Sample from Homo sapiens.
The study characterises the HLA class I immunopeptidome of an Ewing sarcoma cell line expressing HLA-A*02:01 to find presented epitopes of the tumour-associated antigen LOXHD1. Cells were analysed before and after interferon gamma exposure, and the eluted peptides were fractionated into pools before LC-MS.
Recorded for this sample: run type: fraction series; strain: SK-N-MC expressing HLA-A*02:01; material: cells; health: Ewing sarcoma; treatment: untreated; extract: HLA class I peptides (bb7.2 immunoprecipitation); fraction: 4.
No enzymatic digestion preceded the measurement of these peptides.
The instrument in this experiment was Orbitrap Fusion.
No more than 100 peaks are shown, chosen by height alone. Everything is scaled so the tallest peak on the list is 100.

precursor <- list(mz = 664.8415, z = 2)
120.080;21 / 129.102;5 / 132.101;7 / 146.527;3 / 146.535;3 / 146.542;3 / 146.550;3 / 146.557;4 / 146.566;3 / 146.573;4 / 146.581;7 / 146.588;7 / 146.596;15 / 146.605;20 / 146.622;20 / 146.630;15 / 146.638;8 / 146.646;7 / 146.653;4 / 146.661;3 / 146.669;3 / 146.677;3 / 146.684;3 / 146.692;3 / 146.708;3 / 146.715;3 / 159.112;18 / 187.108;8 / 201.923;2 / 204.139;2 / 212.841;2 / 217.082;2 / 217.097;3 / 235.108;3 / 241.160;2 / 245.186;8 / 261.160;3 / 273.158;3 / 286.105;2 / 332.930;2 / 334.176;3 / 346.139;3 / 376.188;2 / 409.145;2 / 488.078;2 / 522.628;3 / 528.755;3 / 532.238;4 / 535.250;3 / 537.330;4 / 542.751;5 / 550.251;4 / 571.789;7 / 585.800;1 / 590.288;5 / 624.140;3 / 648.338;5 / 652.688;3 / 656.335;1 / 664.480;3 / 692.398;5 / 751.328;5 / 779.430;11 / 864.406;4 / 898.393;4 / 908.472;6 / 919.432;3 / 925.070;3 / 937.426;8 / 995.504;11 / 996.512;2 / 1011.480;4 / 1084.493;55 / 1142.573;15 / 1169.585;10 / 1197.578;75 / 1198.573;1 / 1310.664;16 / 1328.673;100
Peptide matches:
#1 SVFSESGKDFLL: 0.99
Modifications: none | Elemental formula: C61H93N13O20 | Calculated mass: 1327.6660 Da | Error: +1.9 ppm | Intensity explained: 63% | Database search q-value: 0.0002 | Observed mass: 1327.668 Da | Residues the ladder does not order: S1-V2, G7-D9
What each peak is:
  132.10 y1
  245.19 y2
  692.40 y6
  779.43 y7
  908.47 y8
  995.50 y9
  1142.57 y10
  571.79 y10^2
  187.11 b2
  334.18 b3
  550.25 b5
  937.43 b9
  1084.49 b10
  542.75 b10^2
  1197.58 b11
  532.24 b5-18
  590.29 b11-18^2
  159.11 a2
  1169.59 a11
  1328.67 precursor
  217.08 internal SE
  217.10 internal FS-18
  235.11 internal FS
  261.16 internal FL
  273.16 internal SGK
  376.19 internal DFL
  120.08 immonium F
  996.51 y9 isotope
  1198.57 b11 isotope